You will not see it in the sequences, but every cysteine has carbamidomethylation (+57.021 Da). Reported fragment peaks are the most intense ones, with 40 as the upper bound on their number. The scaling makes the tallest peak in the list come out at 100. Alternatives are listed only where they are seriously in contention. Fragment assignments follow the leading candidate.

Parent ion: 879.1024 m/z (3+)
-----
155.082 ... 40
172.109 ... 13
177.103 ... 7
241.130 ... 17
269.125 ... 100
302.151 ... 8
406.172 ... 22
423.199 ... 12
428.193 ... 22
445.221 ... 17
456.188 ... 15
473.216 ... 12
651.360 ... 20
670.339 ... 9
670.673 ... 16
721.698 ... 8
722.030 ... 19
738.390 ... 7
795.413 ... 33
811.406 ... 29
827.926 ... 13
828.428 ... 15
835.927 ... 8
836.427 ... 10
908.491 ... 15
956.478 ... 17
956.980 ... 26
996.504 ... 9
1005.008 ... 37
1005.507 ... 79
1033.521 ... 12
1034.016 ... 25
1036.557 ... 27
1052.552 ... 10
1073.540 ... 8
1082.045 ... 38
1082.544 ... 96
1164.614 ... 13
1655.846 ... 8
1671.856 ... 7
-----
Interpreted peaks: PGN internal at 269.125; y25++ M+1 at 1082.544; y23++ M+1 at 1005.507; y25++ at 1082.045; y23++ at 1005.008; y9 at 795.413; y12 at 1036.557; y22++ M+1 at 956.980; y24++ M+1 at 1034.016; y7 at 651.360; y22++ at 956.478; a5 at 445.221; y19++ M+1 at 828.428; b5-NH3 at 456.188; y10 at 908.491; y19++ at 827.926; y13 at 1164.614; PGNPG internal at 423.199; b5 at 473.216; y24++ at 1033.521; b3 at 302.151; y8 at 738.390; a2 at 177.103
Candidate peptides:
#1 GFPGNPGPP(ox)GSPGAAGHQGAIGSPGPAGPR	speculative, 25%
#2 GFPGNPGPPGSP(ox)GAAGHQGAIGSPGPAGPR	speculative, 10%
The site of the modification is ambiguous.

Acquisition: The sample was sourced from Mus musculus. Digest: trypsin. Tandem mass spectra were obtained on Q Exactive by means of HCD fragmentation.